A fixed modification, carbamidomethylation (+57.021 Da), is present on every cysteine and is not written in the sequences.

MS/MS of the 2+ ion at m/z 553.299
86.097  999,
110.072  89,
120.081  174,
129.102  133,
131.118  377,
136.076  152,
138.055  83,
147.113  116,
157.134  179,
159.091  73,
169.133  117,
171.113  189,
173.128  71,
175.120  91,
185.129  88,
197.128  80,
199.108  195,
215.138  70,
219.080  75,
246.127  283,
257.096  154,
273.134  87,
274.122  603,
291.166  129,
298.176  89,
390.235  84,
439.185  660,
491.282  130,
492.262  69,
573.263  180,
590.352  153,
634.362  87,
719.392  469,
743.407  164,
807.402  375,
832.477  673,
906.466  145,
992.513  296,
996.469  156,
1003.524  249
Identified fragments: 86.10 [immonium L/I], 129.10 [y1-H2O], 147.11 [y1], 246.13 [a2], 274.12 [b2], 291.17 [y3], 390.24 [y4], 491.28 [y5], 590.35 [y6], 719.39 [y7], 832.48 [y8], 992.51 [y9]
Shortlist:
#1 LCIEVTVGSK: almost certain
Formula: C47H84N12O16S | Explained intensity: 47% | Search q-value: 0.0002 | Precursor neutral mass: 1104.583 Da

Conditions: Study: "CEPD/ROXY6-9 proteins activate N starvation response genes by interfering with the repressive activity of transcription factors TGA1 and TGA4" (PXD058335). Species sampled: Arabidopsis thaliana. The sample: strain: Col-0; material: root; treatment: biotin 150 µM, 1 h; extract: streptavidin pull-down of biotinylated proteins. Proteins were proteolysed with trypsin. Instrument of acquisition: Q Exactive HF. Where isotope peaks gave a fragment's charge, it was converted to its singly charged m/z.